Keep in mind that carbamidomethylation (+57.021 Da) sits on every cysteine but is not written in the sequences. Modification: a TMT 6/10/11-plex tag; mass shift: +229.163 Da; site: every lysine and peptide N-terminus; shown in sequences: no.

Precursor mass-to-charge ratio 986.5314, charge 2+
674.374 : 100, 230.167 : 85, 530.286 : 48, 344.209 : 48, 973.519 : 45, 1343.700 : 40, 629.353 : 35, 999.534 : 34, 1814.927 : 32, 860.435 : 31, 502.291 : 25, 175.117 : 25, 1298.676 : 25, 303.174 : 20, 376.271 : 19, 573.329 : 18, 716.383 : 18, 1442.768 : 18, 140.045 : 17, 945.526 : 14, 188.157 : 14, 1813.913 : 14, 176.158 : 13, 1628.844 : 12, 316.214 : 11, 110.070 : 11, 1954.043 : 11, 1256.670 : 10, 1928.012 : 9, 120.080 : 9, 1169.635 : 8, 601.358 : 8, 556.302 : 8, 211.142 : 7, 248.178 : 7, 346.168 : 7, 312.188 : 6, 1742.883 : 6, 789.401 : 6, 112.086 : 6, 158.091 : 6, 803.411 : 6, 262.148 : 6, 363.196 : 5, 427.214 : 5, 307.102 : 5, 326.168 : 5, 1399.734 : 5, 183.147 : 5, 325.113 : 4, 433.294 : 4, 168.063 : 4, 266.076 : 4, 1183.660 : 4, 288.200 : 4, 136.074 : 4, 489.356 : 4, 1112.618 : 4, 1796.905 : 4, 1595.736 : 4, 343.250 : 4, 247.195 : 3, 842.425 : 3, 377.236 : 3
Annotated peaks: y1 (175.12); y2 (262.15); y3 (363.20); y5 (573.33); y6 (674.37); y7 (789.40); y9 (999.53); y10 (1112.62); y11 (1169.64); y12 (1256.67); y13 (1343.70); y14 (1442.77); y15 (1628.84); b1 (344.21); b2 (530.29); b3 (629.35); b4 (716.38); b5 (803.41); b6 (860.44); b7 (973.52); b9 (1183.66); b10 (1298.68); b11 (1399.73); y1-NH3 (158.09); y3-NH3 (346.17); y5-NH3 (556.30); b6-H2O (842.43); a1 (316.21); a2 (502.29); a3 (601.36); a7 (945.53); internal LP-CO (183.15); internal LP (211.14); internal TPI (312.19); internal PLD (326.17); internal PLDT (427.21); Imm-R-NH3 (112.09); cleaved tag (230.17)
Top hit: NWVSSGLPLDTPITSR
Posterior probability: 0.99
Modified residues: only the fixed ones
Elemental formula: C85[13C]4H143N22[15N]O27
Theoretical neutral mass: 1971.0628 Da
Protein match: Arb2 domain-containing protein (NEMVEDRAFT_v1g11117, A7SPR0)
Location: 262-277
Observed mass: 1971.048 Da

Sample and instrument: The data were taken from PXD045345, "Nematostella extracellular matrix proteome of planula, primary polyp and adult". This one is from Nematostella vectensis. Conditions of this sample: material: decellularized mesoglea (extracellular matrix). The enzyme used for digestion was trypsin. The measurements were made on Q Exactive.